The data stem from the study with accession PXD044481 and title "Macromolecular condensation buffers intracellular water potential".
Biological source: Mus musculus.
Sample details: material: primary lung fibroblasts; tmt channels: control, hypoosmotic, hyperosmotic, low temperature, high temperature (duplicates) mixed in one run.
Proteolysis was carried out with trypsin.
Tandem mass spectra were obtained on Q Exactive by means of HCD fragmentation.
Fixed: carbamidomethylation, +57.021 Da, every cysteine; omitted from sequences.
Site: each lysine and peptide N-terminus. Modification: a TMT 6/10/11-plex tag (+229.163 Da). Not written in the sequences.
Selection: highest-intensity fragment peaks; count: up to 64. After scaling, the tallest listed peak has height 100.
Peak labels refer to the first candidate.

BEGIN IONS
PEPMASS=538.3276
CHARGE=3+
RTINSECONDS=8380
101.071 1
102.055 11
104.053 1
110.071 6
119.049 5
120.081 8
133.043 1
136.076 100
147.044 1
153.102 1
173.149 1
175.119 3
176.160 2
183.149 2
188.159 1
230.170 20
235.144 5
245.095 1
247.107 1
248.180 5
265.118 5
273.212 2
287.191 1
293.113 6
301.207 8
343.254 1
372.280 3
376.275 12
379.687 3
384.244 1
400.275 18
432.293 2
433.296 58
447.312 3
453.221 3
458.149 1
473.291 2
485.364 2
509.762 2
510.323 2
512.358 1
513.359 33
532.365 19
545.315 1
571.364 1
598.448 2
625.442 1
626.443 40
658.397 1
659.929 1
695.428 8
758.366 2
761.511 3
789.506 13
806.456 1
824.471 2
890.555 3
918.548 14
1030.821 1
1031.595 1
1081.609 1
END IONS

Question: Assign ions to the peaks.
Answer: y1 (376.275), y2 (433.296), y3 (532.365), y4 (695.428), y5 (824.471), b1 (301.207), b2 (400.275), b3 (513.359), b4 (626.443), b5 (789.506), b6 (918.548), b7 (1081.609), y5-H2O (806.456), a1 (273.212), a2 (372.280), a3 (485.364), a4 (598.448), a5 (761.511), a6 (890.555), int. YE-CO (265.118), int. YE (293.113), E immonium (102.055), Y immonium (136.076), cleaved tag (230.170)

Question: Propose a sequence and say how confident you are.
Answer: AVLLYEYVGK
Chance of being right: 99%

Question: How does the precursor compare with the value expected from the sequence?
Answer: Computed m/z 538.3287, giving -2.0 ppm error.

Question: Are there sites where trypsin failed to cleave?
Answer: Missed sites: 0.

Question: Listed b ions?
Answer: b1, b2, b3, b4, b5, b6 and b7.

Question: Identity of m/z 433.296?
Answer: m/z 433.296 is identified as y2, representing the last 2 residues (GK), charge 1+.